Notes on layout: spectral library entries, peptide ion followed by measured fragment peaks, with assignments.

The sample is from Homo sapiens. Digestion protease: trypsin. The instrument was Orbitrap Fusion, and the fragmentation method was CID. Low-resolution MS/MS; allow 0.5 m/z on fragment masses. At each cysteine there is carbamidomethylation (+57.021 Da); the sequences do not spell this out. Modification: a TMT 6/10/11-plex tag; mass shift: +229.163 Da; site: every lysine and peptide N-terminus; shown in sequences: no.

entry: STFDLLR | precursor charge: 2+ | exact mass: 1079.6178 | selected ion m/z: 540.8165
175.25 [0.094] [y1+]
199.28 [0.010]
230.28 [0.035]
271.30 [0.025] [y2-NH3+]
288.30 [0.021] [y2+]
289.36 [0.016]
317.31 [0.025] [b1+]
366.32 [0.025]
384.30 [0.023] [y3-NH3+]
401.40 [0.675] [y3+]
402.38 [0.089] [y3+ M+1]
418.64 [0.031]
505.69 [0.026]
516.49 [0.015]
518.96 [0.054]
520.02 [0.036]
523.02 [0.022]
526.16 [0.037]
532.06 [0.109] [parent-H2O++]
565.40 [0.024] [b3+]
582.41 [0.011]
583.57 [0.013]
608.51 [0.018]
636.33 [0.013]
638.40 [0.015]
662.31 [0.013]
663.35 [0.020]
680.61 [1.000] [b4+]
695.42 [0.026]
723.75 [0.010]
732.62 [0.031]
764.43 [0.036] [y6+]
792.37 [0.019]
793.50 [0.271] [b5+]
851.56 [0.051]
878.28 [0.018]
906.77 [0.191] [b6+]
922.20 [0.015]
923.26 [0.100]
924.27 [0.052]
925.26 [0.077]
926.31 [0.090]
927.44 [0.012]
$$$$
Assignment confidence: 99%

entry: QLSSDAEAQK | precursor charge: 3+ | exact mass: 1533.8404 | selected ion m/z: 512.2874
200.12 [0.059]
201.15 [0.056]
230.51 [0.039]
243.85 [0.100]
252.71 [0.122] [y2++]
279.91 [0.068]
288.25 [0.241] [y3++]
311.21 [0.036]
343.64 [0.033]
352.94 [0.058]
358.22 [0.047] [b1+]
375.60 [0.084]
376.33 [0.715] [y1+]
377.31 [0.096] [y1+ M+1]
380.71 [0.117] [b5++]
388.61 [0.035]
416.40 [0.452] [b6++]
439.53 [0.034]
445.95 [0.043] [y6++]
447.02 [0.034]
457.79 [0.045]
462.85 [0.062]
466.72 [0.047]
471.66 [0.330] [b7-H2O++ or b2+]
474.30 [0.049]
477.23 [0.112]
480.05 [0.045]
480.85 [1.000] [b7++]
486.00 [0.064]
487.33 [0.100] [y2-NH3+]
488.51 [0.068]
490.42 [0.065]
491.50 [0.052]
494.18 [0.094]
495.37 [0.076]
496.65 [0.095]
497.48 [0.046]
498.42 [0.078]
501.26 [0.933]
503.35 [0.316]
504.30 [0.777] [y2+]
505.24 [0.149] [y2+ M+1]
506.46 [0.124]
516.17 [0.050]
516.90 [0.049]
550.45 [0.098]
558.34 [0.176] [b3+]
559.38 [0.034] [b3+ M+1]
561.26 [0.034]
571.67 [0.049]
575.37 [0.255] [y3+]
576.36 [0.054] [y3+ M+1]
580.45 [0.123] [b9++ or y9-H2O++]
593.36 [0.034]
622.51 [0.133]
639.51 [0.035]
645.52 [0.080] [b4+]
674.64 [0.039]
704.34 [0.040] [y4+]
760.35 [0.228] [b5+]
761.72 [0.033]
831.64 [0.248] [b6+]
960.57 [0.316] [b7+]
1031.18 [0.059]
$$$$
Assignment confidence: 99%